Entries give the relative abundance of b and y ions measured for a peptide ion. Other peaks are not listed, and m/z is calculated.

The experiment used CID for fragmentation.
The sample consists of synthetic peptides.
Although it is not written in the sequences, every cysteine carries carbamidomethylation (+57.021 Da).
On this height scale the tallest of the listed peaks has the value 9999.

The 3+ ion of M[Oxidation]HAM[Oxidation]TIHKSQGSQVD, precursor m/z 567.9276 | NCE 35
233.113/905 y(2),
252.091/117 b(4)++,
285.102/671 b(2),
356.139/224 b(3),
359.157/229 b(6)++,
361.172/52 y(3),
424.709/111 y(8)++,
427.686/742 b(7)++,
448.204/344 y(4),
491.733/223 b(8)++,
493.239/1547 y(9)++,
505.225/344 y(5),
535.250/586 b(9)++,
549.781/3856 y(10)++,
599.279/676 b(10)++,
600.304/92 y(11)++,
604.222/158 b(5),
627.790/571 b(11)++,
633.284/31 y(6),
671.306/1754 b(12)++,
673.822/787 y(12)++,
709.341/2898 y(13)++,
717.306/482 b(6),
720.316/541 y(7),
735.335/9999 b(13)++,
777.870/965 y(14)++,
784.869/2501 b(14)++,
848.411/252 y(8),
854.365/334 b(7),
985.470/119 y(9)

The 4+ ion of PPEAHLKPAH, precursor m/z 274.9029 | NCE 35
156.077/611 y(1),
162.587/696 y(3)++,
195.113/65 b(2),
227.114/454 y(2),
234.806/223 y(6)+++,
258.482/2617 b(7)+++,
258.485/2617 y(7)+++,
266.629/374 b(5)++,
283.176/395 y(5)++,
290.833/22 b(8)+++,
301.500/11 y(8)+++,
314.512/30 b(9)+++,
323.171/127 b(6)++,
324.155/1523 b(3),
324.167/1523 y(3),
333.851/9999 y(9)+++,
351.706/345 y(6)++,
387.219/691 b(7)++,
387.224/691 y(7)++,
395.193/84 b(4),
435.745/29 b(8)++,
451.746/101 y(8)++,
452.262/89 y(4),
565.346/15 y(5),
645.336/9 b(6)

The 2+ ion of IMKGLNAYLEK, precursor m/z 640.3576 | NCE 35
245.132/291 b(2),
272.170/45 b(5)++,
276.155/386 y(2),
312.174/29 y(5)++,
329.191/4 b(6)++,
369.195/5 y(6)++,
373.227/192 b(3),
389.239/606 y(3),
425.737/10 y(7)++,
430.248/346 b(4),
446.241/37 b(8)++,
454.248/8 y(8)++,
502.784/46 b(9)++,
518.295/9999 y(9)++,
543.332/472 b(5),
552.303/395 y(4),
567.305/53 b(10)++,
583.816/3027 y(10)++,
623.340/1039 y(5),
657.375/160 b(6),
728.412/222 b(7),
737.383/1056 y(6),
850.467/749 y(7),
891.476/726 b(8),
907.488/6201 y(8),
1004.560/752 b(9),
1035.583/2451 y(9),
1133.602/678 b(10),
1166.624/129 y(10)

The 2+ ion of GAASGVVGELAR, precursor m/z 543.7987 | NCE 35
175.119/1182 y(1),
200.103/294 b(3),
246.156/1174 y(2),
287.135/761 b(4),
344.156/611 b(5),
359.240/2656 y(3),
372.224/155 y(7)++,
443.225/4655 b(6),
444.251/1852 y(9)++,
479.769/1435 y(10)++,
488.283/2065 y(4),
515.288/801 y(11)++,
599.315/1047 b(8),
644.373/9999 y(6),
728.357/945 b(9),
743.441/1539 y(7),
800.462/2314 y(8),
841.441/1498 b(10),
887.495/1482 y(9),
912.479/1898 b(11),
958.532/248 y(10)

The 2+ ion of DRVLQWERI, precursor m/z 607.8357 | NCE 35
272.135/378 b(2),
288.203/891 y(2),
302.166/6 y(4)++,
306.677/5 b(5)++,
366.195/24 y(5)++,
371.204/118 b(3),
399.716/40 b(6)++,
417.246/168 y(3),
464.238/53 b(7)++,
472.272/77 y(7)++,
484.288/698 b(4),
542.288/1881 b(8)++,
550.322/9999 y(8)++,
603.325/65 y(4),
612.346/373 b(5),
731.383/826 y(5),
798.426/602 b(6),
844.468/879 y(6),
927.468/1835 b(7),
943.536/1092 y(7),
1083.569/8 b(8)

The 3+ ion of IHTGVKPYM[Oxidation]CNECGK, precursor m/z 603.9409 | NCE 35
204.134/60 y(2),
205.113/36 b(4)++,
251.150/2717 b(2),
304.129/1 y(5)++,
352.198/308 b(3),
364.165/398 y(3),
367.221/14 b(7)++,
384.144/7 y(6)++,
409.219/17 b(4),
448.753/8 b(8)++,
457.662/46 y(7)++,
493.208/49 y(4),
508.288/63 b(5),
522.271/38 b(9)++,
539.194/226 y(8)++,
587.720/427 y(9)++,
602.286/4 b(10)++,
607.250/20 y(5),
636.383/24 b(6),
651.767/464 y(10)++,
701.302/153 y(11)++,
723.829/138 b(12)++,
729.812/3276 y(12)++,
733.436/4 b(7),
767.281/183 y(6),
780.336/9999 y(13)++,
803.844/77 b(13)++,
832.355/301 b(14)++,
896.499/13 b(8),
914.316/86 y(7),
1043.534/3 b(9),
1077.380/21 y(8),
1174.433/422 y(9),
1302.528/13 y(10)

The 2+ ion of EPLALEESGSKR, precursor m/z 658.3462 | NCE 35
227.103/78 b(2),
303.214/320 y(2),
332.175/72 y(6)++,
340.187/129 b(3),
390.246/426 y(3),
396.696/146 y(7)++,
411.224/604 b(4),
447.267/1517 y(4),
453.238/1243 y(8)++,
488.757/2583 y(9)++,
524.308/846 b(5),
534.299/4228 y(5),
545.299/3637 y(10)++,
571.290/127 b(11)++,
593.825/7045 y(11)++,
653.350/39 b(6),
663.342/3567 y(6),
782.393/615 b(7),
792.385/9999 y(7),
869.425/333 b(8),
905.469/6362 y(8),
926.447/398 b(9),
976.506/2700 y(9),
1013.479/164 b(10),
1089.590/671 y(10),
1141.573/417 b(11),
1186.643/29 y(11)

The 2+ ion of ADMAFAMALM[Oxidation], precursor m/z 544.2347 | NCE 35
166.053/2241 y(1),
187.071/134 b(2),
279.137/2110 y(2),
318.112/134 b(3),
350.174/2108 y(3),
389.149/863 b(4),
481.215/4602 y(4),
536.217/9999 b(5),
552.252/865 y(5),
607.254/2719 b(6),
699.320/1088 y(6),
738.295/2275 b(7),
809.332/970 b(8),
901.398/72 y(8),
922.416/2335 b(9)

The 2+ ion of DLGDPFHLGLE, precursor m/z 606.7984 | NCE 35
229.118/2308 b(2),
261.145/275 y(2),
286.140/577 b(3),
318.166/144 y(3),
391.677/6 b(7)++,
401.167/4065 b(4),
406.719/759 y(7)++,
431.250/1197 y(4),
448.219/21 b(8)++,
464.232/90 y(8)++,
476.730/59 b(9)++,
492.743/1788 y(9)++,
498.219/124 b(5),
533.272/1876 b(10)++,
549.285/350 y(10)++,
568.309/581 y(5),
645.288/393 b(6),
715.377/180 y(6),
782.347/1484 b(7),
812.430/9999 y(7),
895.431/406 b(8),
927.457/1068 y(8),
952.452/712 b(9),
984.479/6762 y(9),
1065.536/2308 b(10)

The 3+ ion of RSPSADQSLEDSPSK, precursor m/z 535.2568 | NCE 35
166.102/2 y(3)++,
171.100/18 b(3)++,
214.616/16 b(4)++,
234.145/177 y(2),
244.140/574 b(2),
250.135/73 b(5)++,
267.132/6 y(5)++,
307.648/817 b(6)++,
331.198/2416 y(3),
341.193/34 b(3),
371.678/1349 b(7)++,
388.195/1795 y(7)++,
415.194/4062 b(8)++,
418.230/2258 y(4),
428.225/538 b(4),
431.711/1341 y(8)++,
471.736/4675 b(9)++,
495.741/865 y(9)++,
499.262/1289 b(5),
533.257/68 y(5),
536.257/5 b(10)++,
553.254/274 y(10)++,
588.773/85 y(11)++,
593.770/1817 b(11)++,
614.289/1390 b(6),
632.289/50 y(12)++,
637.286/2182 b(12)++,
662.299/9999 y(6),
685.813/337 b(13)++,
724.331/50 y(14)++,
729.329/1089 b(14)++,
742.348/1302 b(7),
775.383/2866 y(7),
829.380/1334 b(8),
862.415/2129 y(8),
942.464/267 b(9),
990.474/88 y(9),
1071.506/7 b(10),
1105.501/8 y(10),
1176.538/4 y(11),
1186.533/3 b(11),
1273.566/4 b(12)

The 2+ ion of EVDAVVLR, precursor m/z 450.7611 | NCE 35
175.119/1055 y(1),
229.118/430 b(2),
279.192/23 y(5)++,
288.203/3667 y(2),
336.706/482 y(6)++,
386.240/71 y(7)++,
387.271/9999 y(3),
415.182/251 b(4),
486.340/3423 y(4),
514.251/329 b(5),
557.377/417 y(5),
613.319/126 b(6),
672.404/1686 y(6),
726.403/599 b(7),
771.472/24 y(7)

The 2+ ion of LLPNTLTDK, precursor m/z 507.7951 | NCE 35
147.113/11 y(1),
227.175/2261 b(2),
262.140/41 y(2),
324.228/14 b(3),
346.185/3 y(6)++,
363.187/72 y(3),
394.711/8251 y(7)++,
438.271/8 b(4),
451.253/106 y(8)++,
476.271/19 y(4),
539.319/12 b(5),
577.319/35 y(5),
652.403/61 b(6),
691.362/72 y(6),
753.451/27 b(7),
788.415/9999 y(7),
868.477/70 b(8),
901.499/20 y(8)

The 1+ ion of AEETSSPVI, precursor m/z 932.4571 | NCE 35
328.223/4931 y(3),
330.130/426 b(3),
415.255/3178 y(4),
431.177/1141 b(4),
502.287/981 y(5),
518.209/366 b(5),
603.335/1368 y(6),
605.241/9999 b(6),
702.294/486 b(7),
732.377/1950 y(7),
801.362/9706 b(8),
861.420/182 y(8)

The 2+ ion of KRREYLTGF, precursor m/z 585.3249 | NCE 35
166.086/310 y(1),
223.108/848 y(2),
285.203/1138 b(2),
285.677/1138 b(4)++,
324.155/1031 y(3),
367.209/971 b(5)++,
423.751/1867 b(6)++,
437.239/363 y(4),
441.304/3242 b(3),
474.275/1248 b(7)++,
502.785/5707 b(8)++,
521.277/9999 y(8)++,
570.347/1389 b(4),
600.303/500 y(5),
729.345/249 y(6),
733.410/188 b(5),
846.494/130 b(6),
885.446/2229 y(7),
947.542/5 b(7),
1004.564/521 b(8),
1041.548/184 y(8)